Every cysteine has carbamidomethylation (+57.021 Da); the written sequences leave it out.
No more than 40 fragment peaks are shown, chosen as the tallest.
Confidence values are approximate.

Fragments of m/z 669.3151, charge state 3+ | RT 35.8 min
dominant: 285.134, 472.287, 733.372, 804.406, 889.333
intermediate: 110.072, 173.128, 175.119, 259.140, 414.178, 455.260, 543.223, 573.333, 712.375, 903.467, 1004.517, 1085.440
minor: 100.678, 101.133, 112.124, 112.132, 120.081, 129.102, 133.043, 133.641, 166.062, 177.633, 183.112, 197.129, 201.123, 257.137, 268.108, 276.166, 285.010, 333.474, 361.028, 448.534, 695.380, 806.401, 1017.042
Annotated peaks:
- y1 +R, 175.119
- y2 +T, 276.166
- y4 +PV, 472.287
- y5 +T, 573.333
- y6 +C, 733.372
- y7 +A, 804.406
- y8 +V, 903.467
- y9 +T, 1004.517
- b2 +FH, 285.134
- b3 +E, 414.178
- b4 +E, 543.223
- b8, 889.333
- y2-NH3, 259.140
- y4-NH3, 455.260
- b10-H2O, 1085.440
- a2, 257.137
- int(TV-CO), 173.128
- int(TV-H2O), 183.112
- int(PV), 197.129
- int(TV), 201.123
- imm H, 110.072
- imm F, 120.081
- imm C(cam), 133.043
Best match: FHEESGSDITVACTPVTR (very high, 99%)
Formula: C84H132N24O31S; Theoretical neutral mass: 2004.9211 Da; Precursor error: +1.2 ppm; Protein: Glucose-1-phosphate adenylyltransferase (glgC, S6A0Z5); Stretches of unproven order: F1-H2, S5-D8, P15-V16

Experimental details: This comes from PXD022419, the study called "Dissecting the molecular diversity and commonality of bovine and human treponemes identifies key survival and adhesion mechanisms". Sample details: organism: Treponema pedis; material: cell pellet. Enzymatic digestion was performed using trypsin. Data were collected on Q Exactive.